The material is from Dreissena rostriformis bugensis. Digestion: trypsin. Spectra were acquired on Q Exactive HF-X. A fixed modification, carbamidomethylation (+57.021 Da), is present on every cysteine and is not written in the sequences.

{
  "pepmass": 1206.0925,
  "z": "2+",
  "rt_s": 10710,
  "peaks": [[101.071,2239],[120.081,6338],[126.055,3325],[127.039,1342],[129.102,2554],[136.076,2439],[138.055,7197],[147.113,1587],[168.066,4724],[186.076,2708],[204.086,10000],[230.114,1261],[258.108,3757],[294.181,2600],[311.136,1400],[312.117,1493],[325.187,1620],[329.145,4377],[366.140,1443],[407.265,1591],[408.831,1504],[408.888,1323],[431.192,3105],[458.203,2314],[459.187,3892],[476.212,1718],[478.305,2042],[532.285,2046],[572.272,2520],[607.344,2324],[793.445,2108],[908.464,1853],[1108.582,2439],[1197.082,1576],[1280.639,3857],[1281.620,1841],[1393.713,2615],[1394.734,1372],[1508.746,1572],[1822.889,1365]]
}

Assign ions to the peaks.
147.113 -> y1, 294.181 -> y2, 407.265 -> y3, 478.305 -> y4, 607.344 -> y5, 793.445 -> y7, 908.464 -> y8, 1108.582 -> y10, 1280.639 -> y12, 1393.713 -> y13, 1508.746 -> y14, 1822.889 -> y17, 258.108 -> b2, 329.145 -> b3, 476.212 -> b4, 129.102 -> y1-H2O, 311.136 -> b3-H2O, 312.117 -> b3-NH3, 458.203 -> b4-H2O, 459.187 -> b4-NH3, 572.272 -> b5-NH3, 101.071 -> a1, 230.114 -> a2, 1197.082 -> p-H2O²⁺, 120.081 -> F immonium

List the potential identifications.
QEAFLANEDLGDSLDSVEALFK (strong)